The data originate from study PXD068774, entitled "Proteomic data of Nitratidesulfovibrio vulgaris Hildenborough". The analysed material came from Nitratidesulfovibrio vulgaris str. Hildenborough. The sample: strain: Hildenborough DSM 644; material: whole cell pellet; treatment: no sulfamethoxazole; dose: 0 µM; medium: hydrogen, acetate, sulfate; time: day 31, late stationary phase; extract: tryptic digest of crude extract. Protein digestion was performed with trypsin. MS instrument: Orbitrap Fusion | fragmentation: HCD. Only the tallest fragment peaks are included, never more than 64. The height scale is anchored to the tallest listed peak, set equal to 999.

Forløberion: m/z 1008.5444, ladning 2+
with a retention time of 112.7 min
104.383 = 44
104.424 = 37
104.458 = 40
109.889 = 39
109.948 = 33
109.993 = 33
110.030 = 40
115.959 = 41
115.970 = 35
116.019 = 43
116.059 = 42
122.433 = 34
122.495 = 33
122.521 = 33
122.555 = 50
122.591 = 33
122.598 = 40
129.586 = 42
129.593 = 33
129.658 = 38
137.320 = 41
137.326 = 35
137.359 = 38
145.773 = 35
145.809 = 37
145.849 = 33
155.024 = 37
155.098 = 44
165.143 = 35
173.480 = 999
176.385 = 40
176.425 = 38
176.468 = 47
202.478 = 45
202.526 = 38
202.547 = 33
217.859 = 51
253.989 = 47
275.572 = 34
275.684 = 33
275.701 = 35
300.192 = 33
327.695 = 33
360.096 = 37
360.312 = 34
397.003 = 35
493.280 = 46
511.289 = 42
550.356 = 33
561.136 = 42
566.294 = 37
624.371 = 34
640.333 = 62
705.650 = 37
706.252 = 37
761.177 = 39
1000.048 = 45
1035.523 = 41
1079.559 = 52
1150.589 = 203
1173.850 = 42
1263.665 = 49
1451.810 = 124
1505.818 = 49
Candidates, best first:
#1 [Gln->pyro-Glu]-QTGKLELIASENFVSAAVR, 0.90
Modified residues: cyclisation to pyroglutamate on the N-terminus
Molecular formula: C89H146N24O29
Calculated monoisotopic mass: 2015.0688 Da
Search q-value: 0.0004
From protein: Serine hydroxymethyltransferase (glyA, Q72CT0)
Residues: 22-40
Species: Nitratidesulfovibrio vulgaris
Precursor neutral mass: 2015.074 Da
Marked peaks: b5-H2O 493.280, b5 511.289, b6 640.333, precursor-NH3 2+ 1000.048, y10 1079.559, y11 1150.589, y12 1263.665, y14 1505.818